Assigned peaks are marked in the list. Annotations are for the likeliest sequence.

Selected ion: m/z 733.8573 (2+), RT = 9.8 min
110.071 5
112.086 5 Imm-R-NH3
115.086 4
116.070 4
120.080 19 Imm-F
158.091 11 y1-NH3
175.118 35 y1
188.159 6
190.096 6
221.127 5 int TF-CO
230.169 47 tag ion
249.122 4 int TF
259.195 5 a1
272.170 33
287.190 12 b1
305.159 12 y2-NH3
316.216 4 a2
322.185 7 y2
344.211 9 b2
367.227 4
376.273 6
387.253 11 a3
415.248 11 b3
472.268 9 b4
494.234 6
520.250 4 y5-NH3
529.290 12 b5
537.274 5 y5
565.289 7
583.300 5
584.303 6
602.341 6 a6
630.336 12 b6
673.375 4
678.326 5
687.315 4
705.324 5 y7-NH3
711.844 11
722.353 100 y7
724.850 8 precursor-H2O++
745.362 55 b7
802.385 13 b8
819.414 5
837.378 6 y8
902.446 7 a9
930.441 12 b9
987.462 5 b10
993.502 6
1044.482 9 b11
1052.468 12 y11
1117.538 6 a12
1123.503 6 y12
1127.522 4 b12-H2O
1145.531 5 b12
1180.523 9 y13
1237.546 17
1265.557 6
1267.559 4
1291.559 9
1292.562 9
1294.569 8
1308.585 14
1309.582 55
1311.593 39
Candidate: [TMT6plex]-GGAGGTDGQGGTFR (prob. 99%)
Modifications: a TMT 6/10/11-plex tag on the N-terminus
Elemental formula: C57[13C]4H96N19[15N]O22
Calculated monoisotopic mass: 1465.7113 Da
Explained intensity: 64%
Bond coverage: 13 of 13
Observed mass: 1465.700 Da
Order taken from the database: none

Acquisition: They suggest casein labelled with tandem mass tags (TMT) and measured in four runs, possibly as a method or standard test. Digestion: trypsin. Fragmentation by HCD.